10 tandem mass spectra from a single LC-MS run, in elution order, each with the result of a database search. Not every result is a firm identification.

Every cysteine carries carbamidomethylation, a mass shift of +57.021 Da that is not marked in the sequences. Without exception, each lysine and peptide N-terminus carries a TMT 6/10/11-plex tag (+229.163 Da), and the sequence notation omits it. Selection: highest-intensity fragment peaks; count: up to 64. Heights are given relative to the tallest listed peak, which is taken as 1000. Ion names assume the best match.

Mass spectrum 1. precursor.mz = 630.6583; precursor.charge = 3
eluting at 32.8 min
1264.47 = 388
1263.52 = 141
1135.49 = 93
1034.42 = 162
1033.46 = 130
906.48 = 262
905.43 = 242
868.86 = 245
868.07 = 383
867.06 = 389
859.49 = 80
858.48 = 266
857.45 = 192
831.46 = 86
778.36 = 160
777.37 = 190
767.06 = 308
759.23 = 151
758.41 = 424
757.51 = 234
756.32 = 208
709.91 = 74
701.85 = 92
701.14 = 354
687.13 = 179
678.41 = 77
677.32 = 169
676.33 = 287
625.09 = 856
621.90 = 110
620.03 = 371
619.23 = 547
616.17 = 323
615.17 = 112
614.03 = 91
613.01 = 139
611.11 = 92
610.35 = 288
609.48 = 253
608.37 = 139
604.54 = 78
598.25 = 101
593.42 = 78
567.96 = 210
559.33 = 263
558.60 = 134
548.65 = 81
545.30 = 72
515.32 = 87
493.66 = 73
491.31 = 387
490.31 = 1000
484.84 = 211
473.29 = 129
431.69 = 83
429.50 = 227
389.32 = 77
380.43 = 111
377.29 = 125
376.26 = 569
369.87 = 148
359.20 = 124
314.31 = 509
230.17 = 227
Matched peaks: 376.26 y1 +K | 490.31 y2 +N | 314.31 y3 2+ +H | 756.32 y4 +E | 857.45 y5 +T | 429.50 y5 2+ | 493.66 y6 2+ +Q | 359.20 b1 +E | 545.30 b2 +W | 676.33 b3 +M | 777.37 b4 +T | 389.32 b4 2+ | 905.43 b5 +Q | 1033.46 b6 +Q | 567.96 b7 2+ +T | 1263.52 b8 +E | 701.14 b9 2+ +H | 473.29 y2-NH3 | 610.35 y3-NH3 | 625.09 p-H2O 3+ | 377.29 y1 M+1 | 491.31 y2 M+1
Best hit: EWMTQQTEHNK
Posterior probability: 0.99
Precursor mass error: +1.2 ppm
From protein: ATP-dependent RNA helicase SUPV3L1, mitochondrial (SUPV3L1, Q8IYB8)

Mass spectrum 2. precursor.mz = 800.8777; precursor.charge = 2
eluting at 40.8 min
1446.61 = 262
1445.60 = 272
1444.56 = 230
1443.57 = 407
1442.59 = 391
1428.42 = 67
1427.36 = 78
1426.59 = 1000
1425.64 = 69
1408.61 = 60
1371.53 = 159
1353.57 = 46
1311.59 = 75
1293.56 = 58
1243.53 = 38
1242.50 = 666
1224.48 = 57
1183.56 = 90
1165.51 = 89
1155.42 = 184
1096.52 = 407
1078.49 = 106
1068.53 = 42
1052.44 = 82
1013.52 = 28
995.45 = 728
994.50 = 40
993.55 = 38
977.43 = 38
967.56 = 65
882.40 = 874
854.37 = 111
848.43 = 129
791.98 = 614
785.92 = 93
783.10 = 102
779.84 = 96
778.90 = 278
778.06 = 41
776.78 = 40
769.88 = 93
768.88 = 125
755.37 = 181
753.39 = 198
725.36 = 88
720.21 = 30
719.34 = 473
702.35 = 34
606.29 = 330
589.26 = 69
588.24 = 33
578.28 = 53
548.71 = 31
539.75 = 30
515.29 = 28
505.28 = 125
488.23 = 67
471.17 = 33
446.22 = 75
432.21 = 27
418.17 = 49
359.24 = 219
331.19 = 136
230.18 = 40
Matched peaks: 418.17 y3 +QDR | 505.28 y4 +S | 719.34 y6 +LT | 848.43 y7 +E | 995.45 y8 +F | 1155.42 y9 +C | 1242.50 y10 +S | 359.24 b1 +E | 446.22 b2 +S | 753.39 b4 +CF | 882.40 b5 +E | 1096.52 b7 +LT | 1183.56 b8 +S | 1311.59 b9 +Q | 1426.59 b10 +D | 488.23 y4-NH3 | 702.35 y6-NH3 | 1224.48 y10-H2O | 1078.49 b7-H2O | 1165.51 b8-H2O | 1293.56 b9-H2O | 1408.61 b10-H2O | 331.19 a1 | 725.36 a4 | 854.37 a5 | 967.56 a6 | 1068.53 a7 | 606.29 y5 or b3 | 791.98 p-H2O 2+ | 720.21 y6 M+1 | 1243.53 y10 M+1
Best hit: ESCFELTSQDR
Posterior probability: 0.99
Precursor mass error: +0.4 ppm
From protein: Src kinase-associated phosphoprotein 1 (SKAP1, Q86WV1)

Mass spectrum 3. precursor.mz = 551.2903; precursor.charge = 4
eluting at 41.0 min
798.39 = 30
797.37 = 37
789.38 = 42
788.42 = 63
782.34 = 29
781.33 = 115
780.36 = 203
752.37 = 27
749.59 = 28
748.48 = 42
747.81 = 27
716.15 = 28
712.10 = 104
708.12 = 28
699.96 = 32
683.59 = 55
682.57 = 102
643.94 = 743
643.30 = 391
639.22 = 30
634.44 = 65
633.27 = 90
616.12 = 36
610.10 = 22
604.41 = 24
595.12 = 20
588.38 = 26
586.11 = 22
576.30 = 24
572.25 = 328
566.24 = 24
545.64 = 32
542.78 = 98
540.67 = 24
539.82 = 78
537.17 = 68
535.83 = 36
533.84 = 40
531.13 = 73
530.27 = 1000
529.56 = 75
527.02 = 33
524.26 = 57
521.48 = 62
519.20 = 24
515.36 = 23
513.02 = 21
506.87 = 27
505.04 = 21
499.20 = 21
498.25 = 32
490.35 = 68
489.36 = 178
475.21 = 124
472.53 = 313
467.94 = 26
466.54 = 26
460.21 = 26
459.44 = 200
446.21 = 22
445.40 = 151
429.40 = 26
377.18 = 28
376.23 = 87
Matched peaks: 376.23 y1 +K | 489.36 y2 +L | 604.41 y3 +D | 788.42 y5 +PS | 530.27 y7 2+ +RD | 643.30 y9 2+ +PE | 712.10 y10 2+ +H | 475.21 y10 3+ | 576.30 b3 +MSQ | 633.27 b4 +G | 780.36 b5 +F | 459.44 b6 2+ +H | 572.25 b8 2+ +PE | 472.53 b10 3+ +RD | 377.18 y1 M+1 | 490.35 y2 M+1 | 781.33 b5 M+1
Best hit: MSQGFHPERDPSDLK
Posterior probability: 0.99
Precursor mass error: +0.7 ppm
From protein: Eukaryotic translation initiation factor 4 gamma 3 (EIF4G3, O43432)

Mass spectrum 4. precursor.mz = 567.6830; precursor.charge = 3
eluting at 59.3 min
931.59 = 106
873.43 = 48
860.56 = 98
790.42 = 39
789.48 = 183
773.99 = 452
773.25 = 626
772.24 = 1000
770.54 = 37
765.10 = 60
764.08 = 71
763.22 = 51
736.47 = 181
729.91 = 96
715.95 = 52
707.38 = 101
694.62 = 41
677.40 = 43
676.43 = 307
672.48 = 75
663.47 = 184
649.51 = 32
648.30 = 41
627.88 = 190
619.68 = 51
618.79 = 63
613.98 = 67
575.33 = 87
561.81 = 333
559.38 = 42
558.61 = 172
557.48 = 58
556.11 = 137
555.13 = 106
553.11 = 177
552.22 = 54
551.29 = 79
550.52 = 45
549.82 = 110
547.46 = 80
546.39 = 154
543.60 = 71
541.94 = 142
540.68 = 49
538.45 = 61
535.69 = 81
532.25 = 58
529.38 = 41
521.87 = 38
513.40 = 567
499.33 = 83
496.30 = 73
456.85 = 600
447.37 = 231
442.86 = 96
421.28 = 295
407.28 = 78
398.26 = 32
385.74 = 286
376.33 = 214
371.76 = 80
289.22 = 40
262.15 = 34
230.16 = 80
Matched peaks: 376.33 y1 +K | 789.48 y5 | 860.56 y6 +A | 551.29 y8 2+ +QL | 421.28 b6 2+ | 456.85 b7 2+ +A | 663.47 b11 2+ | 561.81 p-H2O 3+ | 790.42 y5 M+1
Best hit: GSIIQLANGELK
Posterior probability: 0.65

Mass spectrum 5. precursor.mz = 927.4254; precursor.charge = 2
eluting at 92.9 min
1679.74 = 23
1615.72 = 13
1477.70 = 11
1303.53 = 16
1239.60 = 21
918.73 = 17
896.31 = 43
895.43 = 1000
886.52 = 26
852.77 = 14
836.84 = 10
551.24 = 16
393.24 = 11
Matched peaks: 1303.53 y10 | 393.24 b1 +Y | 551.24 b3 +AS | 1477.70 b10 | 1679.74 b12 +SD
Best hit: YASPEM[Oxidation]CFVFSDR
Posterior probability: 0.90
Precursor mass error: +1.9 ppm
From protein: Adenylosuccinate lyase (ADSL, P30566)

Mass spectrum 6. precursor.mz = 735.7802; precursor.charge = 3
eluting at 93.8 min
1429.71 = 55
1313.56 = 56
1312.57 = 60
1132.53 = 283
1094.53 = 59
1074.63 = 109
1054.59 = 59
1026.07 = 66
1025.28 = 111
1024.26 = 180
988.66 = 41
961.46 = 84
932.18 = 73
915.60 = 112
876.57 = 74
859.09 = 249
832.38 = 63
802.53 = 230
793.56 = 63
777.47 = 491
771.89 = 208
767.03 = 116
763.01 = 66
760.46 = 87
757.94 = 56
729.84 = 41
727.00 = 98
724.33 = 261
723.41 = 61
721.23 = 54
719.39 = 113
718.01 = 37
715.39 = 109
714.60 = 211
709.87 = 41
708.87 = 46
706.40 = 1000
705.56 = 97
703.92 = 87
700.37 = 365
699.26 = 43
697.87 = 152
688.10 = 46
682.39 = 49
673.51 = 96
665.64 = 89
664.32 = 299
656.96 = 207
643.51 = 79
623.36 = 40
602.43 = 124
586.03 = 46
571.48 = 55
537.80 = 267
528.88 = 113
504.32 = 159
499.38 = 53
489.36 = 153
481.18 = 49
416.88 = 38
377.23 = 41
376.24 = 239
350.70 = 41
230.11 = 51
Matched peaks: 376.24 y1 +K | 489.36 y2 +I | 602.43 y3 +L | 673.51 y4 +A | 760.46 y5 +S | 504.32 y7 2+ +SC | 932.18 y14 2+ | 700.37 b2 +IK | 350.70 b2 2+ | 499.38 b5 2+ +PSL | 1054.59 b6 +G | 571.48 b7 2+ +S | 643.51 b9 2+ +GS | 723.41 b10 2+ +C | 767.03 b11 2+ +S | 802.53 b12 2+ +A | 859.09 b13 2+ +L | 915.60 b14 2+ +I | 682.39 b2-H2O | 714.60 b10-H2O 2+ | 757.94 b11-H2O 2+ | 793.56 b12-H2O 2+ | 729.84 p-H2O 3+ | 377.23 y1 M+1
Best hit: IKPSLGSGSCSALIK
Posterior probability: 0.99
Precursor mass error: +0.8 ppm
From protein: Putative phospholipase B-like 2 (PLBD2, Q8NHP8)

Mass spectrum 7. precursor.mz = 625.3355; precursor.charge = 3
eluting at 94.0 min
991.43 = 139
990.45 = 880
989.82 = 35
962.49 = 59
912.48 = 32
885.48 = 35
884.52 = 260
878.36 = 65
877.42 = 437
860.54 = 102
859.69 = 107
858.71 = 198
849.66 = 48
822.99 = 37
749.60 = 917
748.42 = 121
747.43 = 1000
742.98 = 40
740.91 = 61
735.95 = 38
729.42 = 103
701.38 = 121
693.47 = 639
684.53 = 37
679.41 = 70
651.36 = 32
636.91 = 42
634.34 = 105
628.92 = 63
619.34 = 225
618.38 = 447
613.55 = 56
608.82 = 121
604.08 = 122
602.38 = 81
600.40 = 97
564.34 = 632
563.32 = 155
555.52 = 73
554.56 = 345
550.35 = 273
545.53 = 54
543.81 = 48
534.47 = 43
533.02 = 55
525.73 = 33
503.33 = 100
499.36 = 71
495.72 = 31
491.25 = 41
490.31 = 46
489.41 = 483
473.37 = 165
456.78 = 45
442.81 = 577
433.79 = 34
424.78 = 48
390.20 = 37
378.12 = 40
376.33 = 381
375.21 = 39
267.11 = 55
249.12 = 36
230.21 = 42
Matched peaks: 376.33 y1 +K | 489.41 y2 +L | 618.38 y3 +E | 747.43 y4 +E | 884.52 y5 +H | 442.81 y5 2+ | 499.36 y6 2+ +L | 563.32 y7 2+ +Q | 742.98 y10 2+ +LMD | 390.20 b1 +C | 503.33 b2 +L | 634.34 b3 +M | 877.42 b5 +DQ | 990.45 b6 +L | 564.34 b7 2+ +H | 628.92 b8 2+ +E | 693.47 b9 2+ +E | 600.40 y3-H2O | 729.42 y4-H2O | 619.34 y3 M+1 | 748.42 y4 M+1 | 878.36 b5 M+1 | 885.48 y5 M+1 | 991.43 b6 M+1
Best hit: CLMDQLHEELK
Posterior probability: 0.99
Precursor mass error: +0.2 ppm
From protein: Ubiquitin carboxyl-terminal hydrolase 20 (USP20, Q9Y2K6)

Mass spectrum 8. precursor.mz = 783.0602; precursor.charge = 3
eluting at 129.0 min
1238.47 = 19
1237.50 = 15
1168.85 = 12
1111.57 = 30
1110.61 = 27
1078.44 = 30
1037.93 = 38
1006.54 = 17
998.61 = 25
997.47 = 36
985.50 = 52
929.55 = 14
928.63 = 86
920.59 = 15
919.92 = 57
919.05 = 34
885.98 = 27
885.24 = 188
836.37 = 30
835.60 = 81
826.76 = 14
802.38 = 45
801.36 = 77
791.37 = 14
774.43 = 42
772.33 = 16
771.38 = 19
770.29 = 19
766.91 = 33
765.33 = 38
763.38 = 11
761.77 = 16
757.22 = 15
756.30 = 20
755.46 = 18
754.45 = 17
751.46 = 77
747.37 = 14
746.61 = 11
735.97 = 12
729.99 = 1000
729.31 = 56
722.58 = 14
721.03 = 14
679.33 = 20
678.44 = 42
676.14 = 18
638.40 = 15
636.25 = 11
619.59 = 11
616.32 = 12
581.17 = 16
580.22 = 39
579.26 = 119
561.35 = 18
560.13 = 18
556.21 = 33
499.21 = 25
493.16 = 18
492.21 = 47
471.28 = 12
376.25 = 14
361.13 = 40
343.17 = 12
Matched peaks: 361.13 y3 +SVR | 492.21 y4 +M | 579.26 y5 +S | 678.44 y6 +V | 801.36 b6 | 997.47 b8 +PV | 1110.61 b9 +L | 835.60 b14 2+ | 885.24 b15 2+ +V | 928.63 b16 2+ +S | 493.16 y4 M+1 | 580.22 y5 M+1 | 679.33 y6 M+1 | 802.38 b6 M+1 | 998.61 b8 M+1
Best hit: EAGENAPVLSDDELVSMSVR
Posterior probability: 0.99
Precursor mass error: +0.5 ppm
From protein: Transcription factor MafK (MAFK, O60675)

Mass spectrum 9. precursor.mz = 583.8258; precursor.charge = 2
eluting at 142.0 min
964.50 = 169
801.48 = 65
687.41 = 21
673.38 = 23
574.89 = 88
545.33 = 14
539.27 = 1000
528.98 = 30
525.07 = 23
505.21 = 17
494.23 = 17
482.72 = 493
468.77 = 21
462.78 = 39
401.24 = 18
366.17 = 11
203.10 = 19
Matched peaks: 203.10 y2 +LA | 366.17 y3 +Y | 494.23 y4 +Q | 545.33 b3 +MAL | 673.38 b4 +Q | 801.48 b5 +Q | 964.50 b6 +Y | 574.89 p-H2O 2+
Best hit: MALQQYLA
Posterior probability: 0.90
Precursor mass error: +0.2 ppm
From protein: Armadillo repeat-containing protein 8 (ARMC8, Q8IUR7)

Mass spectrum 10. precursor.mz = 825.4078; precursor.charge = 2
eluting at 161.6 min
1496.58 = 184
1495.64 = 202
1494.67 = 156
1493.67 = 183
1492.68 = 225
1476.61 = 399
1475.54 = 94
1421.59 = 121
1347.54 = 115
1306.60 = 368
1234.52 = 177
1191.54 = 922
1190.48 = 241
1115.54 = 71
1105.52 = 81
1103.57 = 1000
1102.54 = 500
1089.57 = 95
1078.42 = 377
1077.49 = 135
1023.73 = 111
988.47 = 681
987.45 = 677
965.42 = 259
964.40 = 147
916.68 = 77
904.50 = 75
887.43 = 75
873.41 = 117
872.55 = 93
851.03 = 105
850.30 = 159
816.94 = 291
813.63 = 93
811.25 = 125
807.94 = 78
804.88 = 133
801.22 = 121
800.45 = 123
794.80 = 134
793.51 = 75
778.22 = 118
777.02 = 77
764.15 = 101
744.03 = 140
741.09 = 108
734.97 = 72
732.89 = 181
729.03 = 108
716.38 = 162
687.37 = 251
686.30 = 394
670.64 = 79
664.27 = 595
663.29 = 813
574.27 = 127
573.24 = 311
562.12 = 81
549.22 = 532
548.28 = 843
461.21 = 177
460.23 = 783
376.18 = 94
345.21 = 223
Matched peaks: 548.28 y4 | 663.29 y5 +D | 778.22 y6 +D | 964.40 y7 +W | 1077.49 y8 +L | 1190.48 y9 +I | 345.21 b1 +D | 460.23 b2 +D | 573.24 b3 +I | 686.30 b4 +L | 872.55 b5 +W | 987.45 b6 +D | 1102.54 b7 +D | 1475.54 b10 +MLE | 461.21 b2 M+1 | 574.27 b3 M+1
Best hit: DDILWDDMLER
Posterior probability: 0.99
Precursor mass error: +2.5 ppm
From protein: Sacsin (SACS, Q9NZJ4)

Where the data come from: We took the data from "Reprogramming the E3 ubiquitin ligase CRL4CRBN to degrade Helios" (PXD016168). Sample origin: Homo sapiens. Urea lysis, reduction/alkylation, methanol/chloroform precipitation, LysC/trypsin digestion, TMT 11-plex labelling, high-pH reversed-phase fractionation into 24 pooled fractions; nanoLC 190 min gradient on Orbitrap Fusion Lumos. Conditions of this sample: run type: fraction series; strain: Jurkat; material: cells; health: T-cell acute lymphoblastic leukemia cell line; time: 4 hours; tmt channels: vehicle (DMSO) x3, ALV1 1 µM, ALV2 1 µM; fraction: 6. Digest: trypsin. For these measurements the instrument was Orbitrap Fusion Lumos and fragmentation was done by CID. MS2 resolution: low (0.5 m/z tolerance).